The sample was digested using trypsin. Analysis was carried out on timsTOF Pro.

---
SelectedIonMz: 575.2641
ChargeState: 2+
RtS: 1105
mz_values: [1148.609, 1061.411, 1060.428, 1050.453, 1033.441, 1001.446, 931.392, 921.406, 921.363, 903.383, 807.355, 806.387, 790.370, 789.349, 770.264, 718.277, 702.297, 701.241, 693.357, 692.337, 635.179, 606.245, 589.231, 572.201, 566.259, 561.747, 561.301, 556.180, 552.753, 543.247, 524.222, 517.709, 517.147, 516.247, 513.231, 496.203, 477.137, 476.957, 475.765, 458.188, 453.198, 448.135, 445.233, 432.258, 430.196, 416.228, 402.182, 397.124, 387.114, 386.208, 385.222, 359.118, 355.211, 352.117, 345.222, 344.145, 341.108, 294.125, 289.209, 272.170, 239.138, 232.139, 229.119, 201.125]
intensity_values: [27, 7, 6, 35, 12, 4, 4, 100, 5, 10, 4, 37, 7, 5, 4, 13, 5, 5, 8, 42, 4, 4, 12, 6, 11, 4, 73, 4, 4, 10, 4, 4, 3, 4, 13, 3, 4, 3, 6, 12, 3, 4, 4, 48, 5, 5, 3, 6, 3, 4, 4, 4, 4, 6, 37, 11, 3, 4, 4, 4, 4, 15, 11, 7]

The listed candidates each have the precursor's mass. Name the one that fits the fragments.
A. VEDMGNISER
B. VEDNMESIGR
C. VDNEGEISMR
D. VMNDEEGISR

The peptide is VEDNMESIGR (B). The counts of b and y ions that match are 5 for A, 13 for B, 3 for C and 5 for D.

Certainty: very high, 99%
Peak labels: [(232.139, "y2"), (345.222, "y3"), (432.258, "y4"), (561.301, "y5"), (692.337, "y6"), (806.387, "y7"), (921.406, "y8"), (1050.453, "y9"), (229.119, "b2"), (344.145, "b3"), (458.188, "b4"), (589.231, "b5"), (718.277, "b6"), (789.349, "y7-NH3"), (1033.441, "y9-NH3"), (572.201, "b5-NH3"), (701.241, "b6-NH3"), (201.125, "a2"), (430.196, "a4"), (566.259, "p-H2O++"), (341.108, "int(EDN-H2O)"), (359.118, "int(EDN)")]